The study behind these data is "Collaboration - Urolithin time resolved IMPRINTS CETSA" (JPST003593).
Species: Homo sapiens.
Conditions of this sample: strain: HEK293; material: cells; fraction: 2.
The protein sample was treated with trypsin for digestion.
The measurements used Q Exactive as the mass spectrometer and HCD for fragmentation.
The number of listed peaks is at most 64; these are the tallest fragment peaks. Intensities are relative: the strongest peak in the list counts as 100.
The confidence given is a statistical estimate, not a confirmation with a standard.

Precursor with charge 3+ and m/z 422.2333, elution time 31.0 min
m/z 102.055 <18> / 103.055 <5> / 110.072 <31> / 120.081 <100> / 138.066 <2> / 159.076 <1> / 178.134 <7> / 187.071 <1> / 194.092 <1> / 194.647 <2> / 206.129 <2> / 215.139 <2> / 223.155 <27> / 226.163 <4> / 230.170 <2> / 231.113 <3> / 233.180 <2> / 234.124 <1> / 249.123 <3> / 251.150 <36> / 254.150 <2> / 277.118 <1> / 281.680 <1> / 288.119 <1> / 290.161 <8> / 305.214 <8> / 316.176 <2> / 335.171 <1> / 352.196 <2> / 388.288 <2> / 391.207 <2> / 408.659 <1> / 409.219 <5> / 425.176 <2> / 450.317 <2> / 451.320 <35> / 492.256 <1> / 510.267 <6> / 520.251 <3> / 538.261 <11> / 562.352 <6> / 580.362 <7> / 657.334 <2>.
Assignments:
451.320 → y1
226.163 → y1++
580.362 → y2
251.150 → b2
352.196 → b3
409.219 → b4
538.261 → b5
562.352 → y2-H2O
281.680 → y2-H2O++
391.207 → b4-H2O
520.251 → b5-H2O
223.155 → a2
510.267 → a5
159.076 → int TG
187.071 → int GE
215.139 → int LT
249.123 → int EF-CO
277.118 → int EF
288.119 → int TGE
102.055 → imm. E
110.072 → imm. H
120.081 → imm. F
305.214 → whole tag
Peptide call: HLTGEFEK[TMTpro] 99%
Modified residues: a TMTpro tag on K8
Elemental formula: C51[13C]7H90N12[15N]2O17
Theoretical neutral mass: 1263.6784 Da
Precursor error: -0.3 ppm
Backbone bonds with an ion: 6 of 7
Organism: Homo sapiens
Precursor neutral mass: 1263.678 Da
Order taken from the database: H1-L2